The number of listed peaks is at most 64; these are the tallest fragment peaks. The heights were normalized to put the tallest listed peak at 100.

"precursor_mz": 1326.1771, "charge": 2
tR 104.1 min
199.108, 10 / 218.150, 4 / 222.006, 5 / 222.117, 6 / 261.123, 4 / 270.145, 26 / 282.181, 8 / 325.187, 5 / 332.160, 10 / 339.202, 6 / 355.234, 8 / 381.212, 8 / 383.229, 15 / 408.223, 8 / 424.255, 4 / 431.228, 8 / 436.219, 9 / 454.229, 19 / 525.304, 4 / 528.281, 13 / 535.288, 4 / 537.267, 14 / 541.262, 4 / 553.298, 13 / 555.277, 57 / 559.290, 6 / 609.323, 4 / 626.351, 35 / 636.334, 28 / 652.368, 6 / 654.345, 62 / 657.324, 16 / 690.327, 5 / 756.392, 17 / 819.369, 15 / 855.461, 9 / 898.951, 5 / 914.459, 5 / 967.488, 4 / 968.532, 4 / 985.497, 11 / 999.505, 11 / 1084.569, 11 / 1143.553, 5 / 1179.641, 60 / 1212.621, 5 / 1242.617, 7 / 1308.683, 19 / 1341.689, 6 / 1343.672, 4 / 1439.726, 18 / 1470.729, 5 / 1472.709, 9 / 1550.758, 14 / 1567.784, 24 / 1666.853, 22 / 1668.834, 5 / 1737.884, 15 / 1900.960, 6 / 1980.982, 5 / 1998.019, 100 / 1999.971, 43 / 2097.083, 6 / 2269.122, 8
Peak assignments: 218.15 = y(2) +AK | 381.21 = y(3) +Y | 528.28 = y(4) +F | 657.32 = y(5) +E | 756.39 = y(6) +V | 855.46 = y(7) +V | 1179.64 = y(10) +PNL | 1308.68 = y(11) +E | 1439.73 = y(12) +M | 1567.78 = y(13) +Q | 1666.85 = y(14) +V | 1737.88 = y(15) +A | 1900.96 = y(16) +Y | 1998.02 = y(17) +P | 999.51 = y(17)++ | 2097.08 = y(18) +V | 2269.12 = y(20) +GD | 199.11 = b(2) +TP | 270.15 = b(3) +A | 383.23 = b(4) +L | 555.28 = b(6) +GD | 654.35 = b(7) +V | 914.46 = b(9) +PY | 985.50 = b(10) +A | 1084.57 = b(11) +V | 1212.62 = b(12) +Q | 1343.67 = b(13) +M | 1472.71 = b(14) +E | 1550.76 = y(13)-NH3 | 1980.98 = y(17)-NH3 | 537.27 = b(6)-H2O | 636.33 = b(7)-H2O | 967.49 = b(10)-H2O | 355.23 = a(4) | 626.35 = a(7) | 261.12 = int(PY) | 282.18 = int(PAL) | 325.19 = int(PNL) | 332.16 = int(PYA) | 339.20 = int(PALG) | 424.26 = int(PNLV) | 431.23 = int(VPYA) | 454.23 = int(EPNL) | 553.30 = int(PALGDV) | 559.29 = int(PYAVQ) | 652.37 = int(PNLVVE) | 690.33 = int(PYAVQM)
Best candidate: TPALGDVPYAVQMEPNLVVEFYAK
Confidence: 99%
Not ruled out: none close
Mods: none
Theoretical neutral mass: 2650.3353 Da
Mass error: +1.6 ppm
Intensity explained: 85%
Bonds covered: 18 of 23
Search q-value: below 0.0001
Taxon: Paracoccus denitrificans
Order not fixed by the main ion series: T1-P2, G5-D6, P15-L17, A23-K24

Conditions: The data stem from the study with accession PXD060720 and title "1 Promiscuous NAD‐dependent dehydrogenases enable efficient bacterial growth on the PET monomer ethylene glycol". The sample is from Paracoccus denitrificans SD1. Experimental condition: material: cells. Digested with trypsin. The fragmentation method was HCD, and the measurements were made on Orbitrap Exploris 480.